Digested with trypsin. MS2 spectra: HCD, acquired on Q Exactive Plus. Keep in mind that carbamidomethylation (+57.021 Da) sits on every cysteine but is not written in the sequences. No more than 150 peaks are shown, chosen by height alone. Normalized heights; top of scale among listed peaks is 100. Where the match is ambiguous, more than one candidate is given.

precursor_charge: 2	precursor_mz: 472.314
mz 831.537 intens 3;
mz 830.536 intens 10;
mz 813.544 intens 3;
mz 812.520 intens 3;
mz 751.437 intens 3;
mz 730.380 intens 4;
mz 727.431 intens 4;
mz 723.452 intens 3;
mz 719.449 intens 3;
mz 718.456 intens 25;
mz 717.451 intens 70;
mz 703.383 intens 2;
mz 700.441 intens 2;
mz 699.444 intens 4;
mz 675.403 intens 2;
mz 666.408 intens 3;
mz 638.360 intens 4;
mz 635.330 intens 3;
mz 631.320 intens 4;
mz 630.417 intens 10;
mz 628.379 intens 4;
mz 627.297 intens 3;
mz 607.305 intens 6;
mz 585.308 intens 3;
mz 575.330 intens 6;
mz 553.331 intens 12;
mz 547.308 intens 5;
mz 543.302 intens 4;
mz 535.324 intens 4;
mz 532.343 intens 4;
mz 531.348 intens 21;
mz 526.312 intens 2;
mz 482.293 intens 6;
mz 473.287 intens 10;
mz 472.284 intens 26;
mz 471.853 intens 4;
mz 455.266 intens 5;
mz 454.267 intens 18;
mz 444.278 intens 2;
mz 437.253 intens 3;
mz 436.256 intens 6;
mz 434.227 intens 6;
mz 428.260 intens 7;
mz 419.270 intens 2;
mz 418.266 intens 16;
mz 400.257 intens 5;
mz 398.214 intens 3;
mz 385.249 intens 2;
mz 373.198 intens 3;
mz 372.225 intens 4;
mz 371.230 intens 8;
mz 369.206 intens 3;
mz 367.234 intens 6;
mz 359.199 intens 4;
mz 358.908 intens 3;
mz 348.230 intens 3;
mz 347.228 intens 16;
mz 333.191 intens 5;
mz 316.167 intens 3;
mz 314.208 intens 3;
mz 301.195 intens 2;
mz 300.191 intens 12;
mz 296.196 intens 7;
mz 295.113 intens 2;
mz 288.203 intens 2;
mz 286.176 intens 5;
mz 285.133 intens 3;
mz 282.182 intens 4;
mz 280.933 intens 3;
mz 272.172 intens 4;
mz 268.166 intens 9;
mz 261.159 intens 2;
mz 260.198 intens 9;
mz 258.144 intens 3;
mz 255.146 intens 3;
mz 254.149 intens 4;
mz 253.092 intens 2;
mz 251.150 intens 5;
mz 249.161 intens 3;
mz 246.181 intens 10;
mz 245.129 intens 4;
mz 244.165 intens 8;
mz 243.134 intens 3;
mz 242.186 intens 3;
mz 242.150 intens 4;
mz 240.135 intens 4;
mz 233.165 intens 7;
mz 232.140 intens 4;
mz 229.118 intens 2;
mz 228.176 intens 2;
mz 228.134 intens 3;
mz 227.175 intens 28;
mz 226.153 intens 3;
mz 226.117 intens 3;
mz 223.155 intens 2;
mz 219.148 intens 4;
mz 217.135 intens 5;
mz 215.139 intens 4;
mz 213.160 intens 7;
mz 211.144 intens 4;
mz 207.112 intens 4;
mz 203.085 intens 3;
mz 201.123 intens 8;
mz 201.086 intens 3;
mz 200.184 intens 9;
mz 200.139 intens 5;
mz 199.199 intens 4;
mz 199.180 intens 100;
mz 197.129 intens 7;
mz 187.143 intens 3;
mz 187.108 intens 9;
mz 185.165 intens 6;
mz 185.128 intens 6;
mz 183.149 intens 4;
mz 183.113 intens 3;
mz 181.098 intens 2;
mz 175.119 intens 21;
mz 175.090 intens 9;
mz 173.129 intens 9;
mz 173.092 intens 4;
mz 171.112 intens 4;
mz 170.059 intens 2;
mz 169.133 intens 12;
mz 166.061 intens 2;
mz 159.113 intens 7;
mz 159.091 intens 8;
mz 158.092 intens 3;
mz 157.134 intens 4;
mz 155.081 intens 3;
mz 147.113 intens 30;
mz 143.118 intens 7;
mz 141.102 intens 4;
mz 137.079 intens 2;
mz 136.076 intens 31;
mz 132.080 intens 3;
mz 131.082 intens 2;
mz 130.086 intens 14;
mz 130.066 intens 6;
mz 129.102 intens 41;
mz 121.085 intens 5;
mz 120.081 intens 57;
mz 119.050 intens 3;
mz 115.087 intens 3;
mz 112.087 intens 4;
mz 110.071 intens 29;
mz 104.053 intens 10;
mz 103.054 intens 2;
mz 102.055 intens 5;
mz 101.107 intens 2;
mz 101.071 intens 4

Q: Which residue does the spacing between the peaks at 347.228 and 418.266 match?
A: The step is 71.038; alanine (A) has residue mass 71.037 and matches it.

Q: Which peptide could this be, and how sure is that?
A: LLSVLATVK [very high, 99%]

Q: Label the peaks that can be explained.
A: {"147.113": "y1", "246.181": "y2", "347.228": "y3", "418.266": "y4", "531.348": "y5", "630.417": "y6", "717.451": "y7", "830.536": "y8", "227.175": "b2", "314.208": "b3", "129.102": "y1-H2O", "130.086": "y1-NH3", "400.257": "y4-H2O", "201.123": "y4-NH3(2+)", "699.444": "y7-H2O", "812.520": "y8-H2O", "296.196": "b3-H2O", "199.180": "a2", "268.166": "internal-LAT-H2O", "282.182": "internal-LSV-H2O", "286.176": "internal-LAT", "300.191": "internal-LSV", "371.230": "internal-SVLA", "101.107": "K immonium", "200.184": "a2 iso1", "228.176": "b2 iso1", "301.195": "internal-LSV iso1", "348.230": "y3 iso1", "419.270": "y4 iso1", "700.441": "y7-H2O iso1", "718.456": "y7 iso1", "831.537": "y8 iso1"}